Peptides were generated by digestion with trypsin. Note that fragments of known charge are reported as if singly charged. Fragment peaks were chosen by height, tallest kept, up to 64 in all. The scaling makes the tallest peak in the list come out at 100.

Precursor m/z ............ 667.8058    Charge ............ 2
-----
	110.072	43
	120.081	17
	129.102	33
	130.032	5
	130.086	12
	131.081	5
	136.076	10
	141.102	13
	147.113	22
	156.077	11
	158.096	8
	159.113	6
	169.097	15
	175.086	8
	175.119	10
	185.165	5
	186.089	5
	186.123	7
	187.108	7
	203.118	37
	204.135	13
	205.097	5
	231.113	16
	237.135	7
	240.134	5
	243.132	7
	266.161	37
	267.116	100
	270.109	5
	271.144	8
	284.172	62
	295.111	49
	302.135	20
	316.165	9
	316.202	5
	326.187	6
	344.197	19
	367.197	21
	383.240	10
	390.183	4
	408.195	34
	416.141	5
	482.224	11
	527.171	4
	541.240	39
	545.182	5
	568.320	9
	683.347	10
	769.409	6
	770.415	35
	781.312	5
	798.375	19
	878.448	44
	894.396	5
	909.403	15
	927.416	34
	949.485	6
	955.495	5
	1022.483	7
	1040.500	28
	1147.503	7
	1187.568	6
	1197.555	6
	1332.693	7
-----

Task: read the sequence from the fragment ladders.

Converting the precursor at m/z 667.8058 (2+) to neutral mass gives 1333.597 Da.

y ladder (C-terminus first), start = water + proton (19.018):
y1 147.113: +128.095 = K
y2 284.172: +137.059 = H
y3 383.240: +99.068 = V
y5 568.320: +185.080 = a gap consistent with A + N, or G + Q
y6 683.347: +115.027 = D
y7 798.375: +115.028 = D
y8 927.416: +129.041 = E
y9 1040.500: +113.084 = L/I
y10 1187.568: +147.068 = F
From: last y ion; to: whole peptide (MH+); difference: 147.04 = M(+15.99)

Start at 1.007 (a proton) and follow the b series from the N-terminus:
b2 295.111: +294.104 = a gap consistent with F + M(+15.99), or M + Y
b3 408.195: +113.084 = L/I

These singly charged ions give only part of the sequence: M(ox)FLEDD[gap 185.080]VHK. Any L could be I.

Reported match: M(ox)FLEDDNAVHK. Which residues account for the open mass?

185.080: NA, 185.080 by calculation
The whole peptide comes to 1333.597 Da, against 1333.597 measured.

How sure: 99%
Interpreted peaks: a(2) 267.116; y(2) 284.172; b(2) 295.111; imm H 110.072; y(2)-H2O 266.161; y(8) 927.416; b(3) 408.195; y(1)-H2O 129.102; y(9) 1040.500; y(1) 147.113; y(7) 798.375; b(3)-CH4SO 344.197; imm F 120.081; b(2)-CH4SO 231.113; y(8)-H2O 909.403; y(1)-NH3 130.086; y(6) 683.347; y(3) 383.240; y(5) 568.320; int(VH) 237.135; y(9)-H2O 1022.483; int(LE) 243.132; y(10) 1187.568; int(DDNA) 416.141; b(3)-H2O 390.183